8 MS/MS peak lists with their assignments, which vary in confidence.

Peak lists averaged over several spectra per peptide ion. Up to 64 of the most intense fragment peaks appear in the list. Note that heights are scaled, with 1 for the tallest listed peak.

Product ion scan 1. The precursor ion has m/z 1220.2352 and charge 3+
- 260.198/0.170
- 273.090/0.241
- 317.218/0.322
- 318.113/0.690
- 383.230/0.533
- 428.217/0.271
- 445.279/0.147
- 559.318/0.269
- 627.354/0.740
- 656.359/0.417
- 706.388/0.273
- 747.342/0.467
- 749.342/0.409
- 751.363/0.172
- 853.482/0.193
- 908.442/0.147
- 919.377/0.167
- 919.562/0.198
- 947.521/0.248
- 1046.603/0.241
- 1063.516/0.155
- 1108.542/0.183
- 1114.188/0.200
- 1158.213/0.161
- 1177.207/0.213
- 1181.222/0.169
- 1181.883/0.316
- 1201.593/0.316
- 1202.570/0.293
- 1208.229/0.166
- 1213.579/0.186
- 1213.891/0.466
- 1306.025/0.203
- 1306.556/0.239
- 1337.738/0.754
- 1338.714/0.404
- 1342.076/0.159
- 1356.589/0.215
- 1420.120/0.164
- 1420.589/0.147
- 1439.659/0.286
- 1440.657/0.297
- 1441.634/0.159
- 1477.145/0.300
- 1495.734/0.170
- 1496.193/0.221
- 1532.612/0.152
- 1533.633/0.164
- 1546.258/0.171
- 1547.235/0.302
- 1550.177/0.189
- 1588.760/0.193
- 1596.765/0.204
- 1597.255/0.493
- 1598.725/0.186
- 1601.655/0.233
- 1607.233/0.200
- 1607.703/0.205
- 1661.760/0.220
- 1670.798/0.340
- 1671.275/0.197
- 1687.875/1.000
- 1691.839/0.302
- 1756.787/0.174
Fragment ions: 260.198 is y2; 317.218 is y3; 445.279 is y4; 559.318 is y5; 706.388 is y6; 947.521 is y8; 1046.603 is y9; 1337.738 is y12; 1202.570 is y20 2+; 1356.589 is b23 2+; 1420.589 is b24 2+; 1477.145 is b25 2+; 1607.703 is b27 2+; 1756.787 is b30 2+; 1598.725 is b27-H2O 2+
Rank 1: AMFTTSSEN(deam)REYC(cam)IKPMNC(cam)PGHVQIFNQGLK (55%) or AMFTTSSENREYC(cam)IKPMN(deam)C(cam)PGHVQIFNQGLK (30%)
Protein match: Threonine--tRNA ligase (thrS, P0A8M3)
Position in protein: 316-346

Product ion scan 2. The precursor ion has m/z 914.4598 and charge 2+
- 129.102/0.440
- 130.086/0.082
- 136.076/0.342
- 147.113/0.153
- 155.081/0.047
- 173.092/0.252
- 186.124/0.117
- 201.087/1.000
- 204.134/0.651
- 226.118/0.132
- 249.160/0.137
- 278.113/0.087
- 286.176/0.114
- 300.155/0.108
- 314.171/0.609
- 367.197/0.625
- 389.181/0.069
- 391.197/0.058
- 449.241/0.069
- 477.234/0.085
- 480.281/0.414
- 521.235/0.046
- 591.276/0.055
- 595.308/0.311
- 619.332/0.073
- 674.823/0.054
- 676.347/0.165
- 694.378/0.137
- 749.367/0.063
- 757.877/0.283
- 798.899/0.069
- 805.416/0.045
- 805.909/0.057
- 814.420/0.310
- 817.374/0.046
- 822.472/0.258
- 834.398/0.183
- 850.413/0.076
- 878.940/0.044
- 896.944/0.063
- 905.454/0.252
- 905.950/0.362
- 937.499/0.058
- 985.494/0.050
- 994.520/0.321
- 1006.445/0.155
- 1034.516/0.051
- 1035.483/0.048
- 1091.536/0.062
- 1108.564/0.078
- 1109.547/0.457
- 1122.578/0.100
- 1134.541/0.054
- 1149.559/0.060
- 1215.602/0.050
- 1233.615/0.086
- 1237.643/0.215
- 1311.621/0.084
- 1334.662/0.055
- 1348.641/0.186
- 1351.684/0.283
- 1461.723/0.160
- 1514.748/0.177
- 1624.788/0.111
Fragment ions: 147.113 is y1; 204.134 is y2; 367.197 is y3; 480.281 is y4; 595.308 is y5; 694.378 is y6; 822.472 is y7; 937.499 is y8; 994.520 is y9; 1109.547 is y10; 1237.643 is y11; 1351.684 is y12; 676.347 is y12 2+; 1514.748 is y13; 757.877 is y13 2+; 814.420 is y14 2+; 878.940 is y15 2+; 201.087 is b2; 314.171 is b3; 477.234 is b4; 591.276 is b5; 834.398 is b7; 1006.445 is b9; 1134.541 is b10; 1233.615 is b11; 1348.641 is b12; 674.823 is b12 2+; 1461.723 is b13; 1624.788 is b14; 129.102 is y1-H2O; 130.086 is y1-NH3; 186.124 is y2-H2O; 1091.536 is y10-H2O; 1334.662 is y12-NH3; 749.367 is y13-NH3 2+; 805.909 is y14-NH3 2+; 817.374 is b7-NH3; 1215.602 is b11-H2O; 173.092 is a2; 286.176 is a3; 449.241 is a4; 905.454 is precursor-H2O 2+; 905.950 is precursor-NH3 2+; 278.113 is int(YN); 391.197 is int(IYN); 521.235 is int(YNKD); 136.076 is immonium Y
Rank 1: AEIYNKDGN(deam)KVDLYGK (99%)
Monoisotopic mass: 1826.9050 Da
Protein match: Outer membrane porin F (ompF, P02931)
Position in protein: 23-38

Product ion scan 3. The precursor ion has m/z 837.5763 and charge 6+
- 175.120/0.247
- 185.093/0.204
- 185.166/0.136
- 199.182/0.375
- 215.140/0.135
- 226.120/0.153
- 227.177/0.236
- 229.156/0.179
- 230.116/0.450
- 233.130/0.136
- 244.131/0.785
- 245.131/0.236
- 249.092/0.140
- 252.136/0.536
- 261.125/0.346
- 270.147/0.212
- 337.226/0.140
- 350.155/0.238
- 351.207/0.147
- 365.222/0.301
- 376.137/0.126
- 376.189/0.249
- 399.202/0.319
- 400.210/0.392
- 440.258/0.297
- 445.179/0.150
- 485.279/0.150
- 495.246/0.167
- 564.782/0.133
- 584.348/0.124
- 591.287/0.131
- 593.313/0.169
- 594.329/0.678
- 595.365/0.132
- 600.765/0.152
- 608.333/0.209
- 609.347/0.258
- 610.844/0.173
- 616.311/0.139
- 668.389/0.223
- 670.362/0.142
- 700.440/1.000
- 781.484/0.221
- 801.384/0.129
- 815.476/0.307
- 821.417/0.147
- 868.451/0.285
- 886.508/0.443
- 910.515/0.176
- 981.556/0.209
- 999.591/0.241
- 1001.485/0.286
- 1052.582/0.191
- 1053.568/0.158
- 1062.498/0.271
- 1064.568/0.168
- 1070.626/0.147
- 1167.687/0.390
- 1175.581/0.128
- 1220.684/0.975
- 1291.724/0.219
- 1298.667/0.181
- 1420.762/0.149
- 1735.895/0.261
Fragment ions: 175.120 is y1; 668.389 is y6; 910.515 is y8; 981.556 is y9; 1052.582 is y10; 1220.684 is y12; 610.844 is y12 2+; 1291.724 is y13; 1420.762 is y14; 1735.895 is y17; 868.451 is y17 2+; 616.311 is b7; 230.116 is int(AAS); 252.136 is int(PAT-H2O); 270.147 is int(PAT); 445.179 is int(PSME)
Rank 1: AAPAASFPVM(ox)QQAYAAPMMQQPAQSNAAAPATVPSMEAPAAAEISGHIVR (25%) or AAPAASFPVMQQAYAAPM(ox)MQQPAQSNAAAPATVPSMEAPAAAEISGHIVR (20%) or AAPAASFPVMQQAYAAPMM(ox)QQPAQSNAAAPATVPSMEAPAAAEISGHIVR (15%)

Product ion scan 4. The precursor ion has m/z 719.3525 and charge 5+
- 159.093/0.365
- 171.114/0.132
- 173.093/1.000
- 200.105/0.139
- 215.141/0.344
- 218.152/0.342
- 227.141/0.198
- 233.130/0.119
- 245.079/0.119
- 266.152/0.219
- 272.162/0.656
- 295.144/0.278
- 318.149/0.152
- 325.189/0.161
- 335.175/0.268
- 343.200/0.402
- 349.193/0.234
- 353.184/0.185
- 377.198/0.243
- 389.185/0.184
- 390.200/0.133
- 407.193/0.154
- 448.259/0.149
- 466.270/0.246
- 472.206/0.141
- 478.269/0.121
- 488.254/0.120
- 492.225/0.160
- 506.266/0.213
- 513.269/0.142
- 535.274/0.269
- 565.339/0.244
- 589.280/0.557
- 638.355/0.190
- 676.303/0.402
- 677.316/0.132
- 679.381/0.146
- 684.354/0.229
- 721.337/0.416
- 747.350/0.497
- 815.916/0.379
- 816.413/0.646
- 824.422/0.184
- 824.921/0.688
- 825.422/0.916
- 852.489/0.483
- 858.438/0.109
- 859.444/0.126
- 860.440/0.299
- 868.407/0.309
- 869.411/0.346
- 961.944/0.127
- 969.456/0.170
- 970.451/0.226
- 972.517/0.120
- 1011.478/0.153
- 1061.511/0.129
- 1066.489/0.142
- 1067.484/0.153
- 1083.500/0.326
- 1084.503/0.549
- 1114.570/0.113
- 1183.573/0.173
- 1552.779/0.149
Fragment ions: 377.198 is y3; 492.225 is y4; 589.280 is y5; 295.144 is y5 2+; 676.303 is y6; 747.350 is y7; 860.440 is y8; 200.105 is b3; 513.269 is b6; 677.316 is y6 M+1
Rank 1: AAGAELVGMEDLADQIKKGEMN(deam)FDVVIASPDAMR (90%)
Monoisotopic mass: 3591.7259 Da
Protein match: Large ribosomal subunit protein uL1 (rplA, P0A7L0)
Position in protein: 89-122

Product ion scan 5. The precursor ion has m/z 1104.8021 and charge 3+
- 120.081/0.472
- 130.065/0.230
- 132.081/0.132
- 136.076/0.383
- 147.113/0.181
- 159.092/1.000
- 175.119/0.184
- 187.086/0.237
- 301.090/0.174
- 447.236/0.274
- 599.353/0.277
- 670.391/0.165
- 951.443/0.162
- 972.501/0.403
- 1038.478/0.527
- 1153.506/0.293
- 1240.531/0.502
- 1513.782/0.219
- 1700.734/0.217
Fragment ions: 147.113 is y1; 447.236 is y3; 951.443 is y8; 1038.478 is y9; 1153.506 is y10; 1240.531 is y11; 1700.734 is y15; 120.081 is immonium F; 136.076 is immonium Y; 159.092 is immonium W
Rank 1: AGWC(cam)ADYNEPTSFLN(deam)TMLSN(deam)SSMNTAHYK (75%) or AGWC(cam)ADYN(deam)EPTSFLNTMLSN(deam)SSMNTAHYK (10%)
Protein match: Periplasmic oligopeptide-binding protein OppA (oppA, P23843)
Position in protein: 440-468

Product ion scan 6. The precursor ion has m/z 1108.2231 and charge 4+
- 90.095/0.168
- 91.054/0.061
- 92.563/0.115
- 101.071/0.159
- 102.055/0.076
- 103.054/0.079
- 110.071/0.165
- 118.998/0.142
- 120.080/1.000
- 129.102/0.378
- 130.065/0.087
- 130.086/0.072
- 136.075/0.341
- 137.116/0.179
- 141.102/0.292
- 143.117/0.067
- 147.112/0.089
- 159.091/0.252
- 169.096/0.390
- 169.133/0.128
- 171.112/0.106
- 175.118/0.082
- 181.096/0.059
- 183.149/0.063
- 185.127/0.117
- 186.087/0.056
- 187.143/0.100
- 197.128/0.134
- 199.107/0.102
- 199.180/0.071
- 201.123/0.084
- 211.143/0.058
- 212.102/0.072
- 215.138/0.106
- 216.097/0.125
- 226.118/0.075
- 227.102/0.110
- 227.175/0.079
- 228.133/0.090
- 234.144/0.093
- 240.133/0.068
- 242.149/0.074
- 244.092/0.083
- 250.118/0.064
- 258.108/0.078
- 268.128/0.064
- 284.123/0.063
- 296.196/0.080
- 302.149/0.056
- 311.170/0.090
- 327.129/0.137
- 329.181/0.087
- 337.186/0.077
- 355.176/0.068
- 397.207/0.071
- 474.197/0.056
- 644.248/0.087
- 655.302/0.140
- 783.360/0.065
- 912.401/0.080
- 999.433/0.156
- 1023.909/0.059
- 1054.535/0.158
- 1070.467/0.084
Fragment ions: 147.112 is y1; 234.144 is y2; 397.207 is y3; 199.107 is y3 2+; 655.302 is y6; 783.360 is y7; 912.401 is y8; 999.433 is y9; 1070.467 is y10; 1023.909 is b19 2+; 129.102 is y1-H2O; 130.086 is y1-NH3; 311.170 is int(QTV-H2O); 327.129 is int(PDN); 329.181 is int(QTV); 474.197 is int(PDNF); 101.071 is immonium Q; 102.055 is immonium E; 110.071 is immonium H; 120.080 is immonium F; 136.075 is immonium Y; 159.091 is immonium W
Rank 1: AKDGEHQTVM(ox)MGWTGDNGDPDNFFATLFSCAASEQGSNYSK (30%) or AKDGEHQTVMM(ox)GWTGDNGDPDNFFATLFSCAASEQGSNYSK (25%)

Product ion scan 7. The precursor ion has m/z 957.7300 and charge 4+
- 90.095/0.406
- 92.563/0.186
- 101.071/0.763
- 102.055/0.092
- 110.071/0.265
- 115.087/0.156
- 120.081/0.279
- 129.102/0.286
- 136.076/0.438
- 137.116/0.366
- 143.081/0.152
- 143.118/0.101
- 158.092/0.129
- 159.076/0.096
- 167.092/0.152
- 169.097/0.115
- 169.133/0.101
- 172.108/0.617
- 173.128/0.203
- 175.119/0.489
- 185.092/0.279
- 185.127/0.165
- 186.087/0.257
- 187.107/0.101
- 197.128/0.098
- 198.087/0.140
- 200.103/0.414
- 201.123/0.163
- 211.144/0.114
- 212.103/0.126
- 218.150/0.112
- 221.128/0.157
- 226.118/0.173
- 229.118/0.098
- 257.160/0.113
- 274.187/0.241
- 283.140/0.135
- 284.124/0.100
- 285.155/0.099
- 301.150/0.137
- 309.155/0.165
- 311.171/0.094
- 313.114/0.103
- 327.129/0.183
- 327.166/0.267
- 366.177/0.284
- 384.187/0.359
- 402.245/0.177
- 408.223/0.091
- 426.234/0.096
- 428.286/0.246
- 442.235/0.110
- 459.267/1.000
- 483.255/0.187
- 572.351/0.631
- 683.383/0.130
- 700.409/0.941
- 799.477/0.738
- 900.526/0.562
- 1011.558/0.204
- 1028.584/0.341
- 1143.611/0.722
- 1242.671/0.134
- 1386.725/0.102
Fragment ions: 175.119 is y1; 274.187 is y2; 402.245 is y3; 459.267 is y4; 572.351 is y5; 700.409 is y6; 799.477 is y7; 900.526 is y8; 1028.584 is y9; 1143.611 is y10; 1242.671 is y11; 1386.725 is y13; 143.081 is b2; 158.092 is y1-NH3; 257.160 is y2-NH3; 442.235 is y4-NH3; 683.383 is y6-NH3; 1011.558 is y9-NH3; 226.118 is b3-H2O; 327.166 is b4-H2O; 426.234 is b5-H2O; 115.087 is a2; 159.076 is int(GT); 169.097 is int(SV-H2O); 173.128 is int(TV-CO); 186.087 is int(NA); 187.107 is int(SV); 201.123 is int(TV); 229.118 is int(EV); 285.155 is int(VNA); 101.071 is immonium Q; 102.055 is immonium E; 110.071 is immonium H; 120.081 is immonium F
Rank 1: AATTVN(deam)GGTVHFKGEVVNAAC(cam)AVDAGSVDQTVQLGQVR (70%) or AATTVNGGTVHFKGEVVN(deam)AAC(cam)AVDAGSVDQTVQLGQVR (20%)
Protein match: Type-1 fimbrial protein, A chain (fimA, P04128)
Position in protein: 24-61

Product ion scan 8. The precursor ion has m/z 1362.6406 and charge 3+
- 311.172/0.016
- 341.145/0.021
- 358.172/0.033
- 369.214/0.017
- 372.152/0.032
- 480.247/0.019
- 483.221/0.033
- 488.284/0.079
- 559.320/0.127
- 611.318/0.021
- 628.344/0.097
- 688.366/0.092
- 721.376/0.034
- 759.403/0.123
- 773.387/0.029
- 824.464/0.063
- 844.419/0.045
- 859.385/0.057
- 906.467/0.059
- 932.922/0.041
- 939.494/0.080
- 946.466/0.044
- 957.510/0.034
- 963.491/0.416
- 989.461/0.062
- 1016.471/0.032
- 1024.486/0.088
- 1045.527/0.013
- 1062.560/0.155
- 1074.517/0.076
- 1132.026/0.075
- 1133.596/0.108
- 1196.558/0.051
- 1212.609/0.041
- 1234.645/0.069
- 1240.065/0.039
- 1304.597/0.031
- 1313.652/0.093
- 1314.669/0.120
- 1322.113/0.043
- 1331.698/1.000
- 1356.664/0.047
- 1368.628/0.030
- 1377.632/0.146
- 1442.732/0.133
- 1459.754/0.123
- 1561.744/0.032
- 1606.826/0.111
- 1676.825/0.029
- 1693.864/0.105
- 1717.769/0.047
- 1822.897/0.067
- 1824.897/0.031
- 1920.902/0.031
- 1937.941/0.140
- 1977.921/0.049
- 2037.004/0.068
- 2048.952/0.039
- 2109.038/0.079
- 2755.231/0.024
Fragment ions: 488.284 is y4; 559.320 is y5; 688.366 is y6; 759.403 is y7; 906.467 is y8; 963.491 is y9; 1062.560 is y10; 1133.596 is y11; 1234.645 is y12; 1331.698 is y13; 2109.038 is y20; 372.152 is b4; 628.344 is b6; 824.464 is b8; 939.494 is b9; 1212.609 is b11; 1313.652 is b12; 1717.769 is b15; 859.385 is b15 2+; 932.922 is b16 2+; 1977.921 is b17; 989.461 is b17 2+; 2048.952 is b18; 1074.517 is b19 2+; 1132.026 is b20 2+; 1196.558 is b21 2+; 1240.065 is b22 2+; 2755.231 is b24; 358.172 is y3-NH3; 946.466 is y9-NH3; 1045.527 is y10-NH3; 1314.669 is y13-NH3; 1442.732 is y14-H2O; 1676.825 is y16-H2O; 1920.902 is y18-H2O; 483.221 is b5-NH3; 611.318 is b6-NH3; 1016.471 is b18-NH3 2+; 1304.597 is b23-H2O 2+; 1356.664 is precursor-H2O 3+; 369.214 is int(PTAV)
Rank 1: AADNKKPVN(deam)SWTC(cam)EDFLAVDESFQ(deam)PTAVGFAEALNNK (99%)
Monoisotopic mass: 4084.9000 Da
Protein match: Acid stress chaperone HdeA (hdeA, P0AES9)
Position in protein: 27-63

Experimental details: Taxon: Escherichia coli. Fragmentation = HCD.